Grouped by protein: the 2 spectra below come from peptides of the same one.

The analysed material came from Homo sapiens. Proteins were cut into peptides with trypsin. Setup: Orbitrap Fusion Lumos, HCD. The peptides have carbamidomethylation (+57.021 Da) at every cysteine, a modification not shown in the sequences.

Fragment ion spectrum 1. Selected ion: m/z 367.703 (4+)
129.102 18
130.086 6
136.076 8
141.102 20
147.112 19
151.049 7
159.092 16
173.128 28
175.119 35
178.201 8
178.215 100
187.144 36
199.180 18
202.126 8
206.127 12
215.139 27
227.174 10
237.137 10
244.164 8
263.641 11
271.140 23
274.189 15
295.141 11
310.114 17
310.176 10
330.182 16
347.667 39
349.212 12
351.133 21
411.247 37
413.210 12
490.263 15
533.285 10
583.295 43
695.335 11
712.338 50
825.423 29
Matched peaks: 175.119 y1+; 206.127 y3++; 263.641 y4++; 274.189 y2+; 310.114 internal GDH; 330.182 b2+; 347.667 y6-H2O++; 411.247 y3+; 413.210 y7++; 583.295 y5+; 712.338 y6+; 825.423 y7+
Possible identities:
- SK(+114.04)VTLLEGDHVR: 0.99

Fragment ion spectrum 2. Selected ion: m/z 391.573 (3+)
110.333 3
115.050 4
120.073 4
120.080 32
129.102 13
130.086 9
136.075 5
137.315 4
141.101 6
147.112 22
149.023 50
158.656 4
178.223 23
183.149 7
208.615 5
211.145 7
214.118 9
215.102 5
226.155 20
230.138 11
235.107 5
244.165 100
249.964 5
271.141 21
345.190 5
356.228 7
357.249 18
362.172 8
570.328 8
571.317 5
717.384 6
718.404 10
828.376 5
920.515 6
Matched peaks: 120.080 Imm-F; 129.102 y1-H2O+; 130.086 y1-NH3+; 147.112 y1+; 183.149 internal IP-CO; 211.145 internal IP; 215.102 internal VD; 226.155 y2-H2O+; 244.165 y2+; 356.228 b2+; 357.249 y3+; 362.172 internal VDF; 570.328 b4+; 717.384 b5+
Possible identities:
- IK(+114.04)VDFVIPK: 0.99

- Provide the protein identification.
  Cold shock domain-containing protein E1 (CSDE1, O75534).

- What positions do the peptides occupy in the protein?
  IKVDFVIPK (287-295), SKVTLLEGDHVR (306-317).

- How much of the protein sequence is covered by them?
  The covered part amounts to 21 of 798 residues (3%).